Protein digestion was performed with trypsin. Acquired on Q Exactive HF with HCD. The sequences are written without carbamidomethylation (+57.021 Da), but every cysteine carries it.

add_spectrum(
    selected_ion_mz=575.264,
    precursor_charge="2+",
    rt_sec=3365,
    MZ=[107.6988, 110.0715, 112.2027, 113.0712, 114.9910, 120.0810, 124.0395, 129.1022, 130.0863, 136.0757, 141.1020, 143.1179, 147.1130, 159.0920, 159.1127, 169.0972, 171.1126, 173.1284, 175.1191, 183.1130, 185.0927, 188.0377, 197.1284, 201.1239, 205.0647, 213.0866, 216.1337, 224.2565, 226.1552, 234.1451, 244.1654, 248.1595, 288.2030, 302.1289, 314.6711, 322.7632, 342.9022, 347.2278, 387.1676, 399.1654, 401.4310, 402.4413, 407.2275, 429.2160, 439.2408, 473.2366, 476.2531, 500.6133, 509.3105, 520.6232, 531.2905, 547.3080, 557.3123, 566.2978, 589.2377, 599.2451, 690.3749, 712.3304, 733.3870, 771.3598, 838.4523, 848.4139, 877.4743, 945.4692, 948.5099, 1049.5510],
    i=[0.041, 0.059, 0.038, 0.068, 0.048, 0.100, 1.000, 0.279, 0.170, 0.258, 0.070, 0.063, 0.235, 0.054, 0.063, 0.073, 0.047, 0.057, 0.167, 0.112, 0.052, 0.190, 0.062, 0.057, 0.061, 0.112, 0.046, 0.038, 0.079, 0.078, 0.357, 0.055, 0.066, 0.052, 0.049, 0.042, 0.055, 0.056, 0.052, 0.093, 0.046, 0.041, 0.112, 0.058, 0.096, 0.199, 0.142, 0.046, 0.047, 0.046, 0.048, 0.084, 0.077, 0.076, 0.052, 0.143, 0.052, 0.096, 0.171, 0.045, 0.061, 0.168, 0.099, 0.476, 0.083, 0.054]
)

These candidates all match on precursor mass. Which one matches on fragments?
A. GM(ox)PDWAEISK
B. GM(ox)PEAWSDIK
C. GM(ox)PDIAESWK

Answer: A, GM(ox)PDWAEISK. The number of matched b and y ions is 9 for A, 5 for B and 6 for C.

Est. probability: 99%
Identified fragments:
147.11,y1
234.15,y2
347.23,y3
547.31,y5
733.39,y6
848.41,y7
945.47,y8
473.24,y8^2+
205.06,b2
129.10,y1-H2O
130.09,y1-NH3
216.13,y2-H2O
387.17,internal-WAE
399.17,internal-PDW
599.25,internal-PDWAE
712.33,internal-PDWAEI
159.09,immonium W